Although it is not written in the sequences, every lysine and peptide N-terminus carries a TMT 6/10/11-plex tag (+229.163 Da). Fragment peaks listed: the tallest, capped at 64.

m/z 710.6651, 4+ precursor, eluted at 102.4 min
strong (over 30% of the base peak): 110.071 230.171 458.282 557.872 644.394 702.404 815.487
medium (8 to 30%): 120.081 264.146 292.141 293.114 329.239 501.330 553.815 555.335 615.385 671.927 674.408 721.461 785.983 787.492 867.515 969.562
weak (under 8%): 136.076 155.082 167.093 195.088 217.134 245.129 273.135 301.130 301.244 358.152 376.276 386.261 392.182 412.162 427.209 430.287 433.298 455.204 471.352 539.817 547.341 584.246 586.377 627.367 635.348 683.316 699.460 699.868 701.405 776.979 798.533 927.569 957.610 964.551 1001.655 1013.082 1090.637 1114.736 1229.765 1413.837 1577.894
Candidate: VEPFLPGHYEVLDLKPNGK
Est. probability: 0.99
Modified residues: only the fixed ones; Share of listed intensity explained: 92%; Bond coverage: 18 of 18; Stretches of unproven order: none
Fragment matches: 110.071 imm(H) | 120.081 imm(F) | 136.076 imm(Y) | 155.082 int PG | 167.093 int GH-CO | 195.088 int GH | 217.134 int PF-CO | 230.171 intact tag | 245.129 int PF | 273.135 int HY-CO | 292.141 int PGH | 293.114 int YE | 301.130 int HY | 301.244 a1 | 329.239 b1 | 358.152 int GHY | 376.276 y1 | 392.182 int YEV | 430.287 a2 | 433.298 y2 | 455.204 int PGHY | 458.282 b2 | 471.352 int LK | 501.330 y5 2+ | 547.341 y3 | 553.815 b8 2+ | 555.335 b3 | 557.872 y6 2+ | 584.246 int PGHYE | 586.377 int DLK | 615.385 y7 2+ | 627.367 y4-NH3 | 635.348 b9 2+ | 644.394 y4 | 671.927 y8 2+ | 674.408 a4 | 683.316 int PGHYEV | 699.460 int LDLK | 699.868 b10 2+ | 702.404 b4 | 721.461 y9 2+ | 776.979 y10-H2O 2+ | 785.983 y10 2+ | 787.492 a5 | 815.487 b5 | 867.515 y11 2+ | 964.551 y13 2+ | 969.562 b7 | 1001.655 y5 | 1013.082 y14 2+ | 1114.736 y6 | 1229.765 y7

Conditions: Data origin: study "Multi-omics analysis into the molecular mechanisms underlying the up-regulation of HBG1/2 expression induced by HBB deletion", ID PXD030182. Biological source: Homo sapiens. Digestion was done with trypsin. Precursors were fragmented using HCD; instrument: LTQ Orbitrap.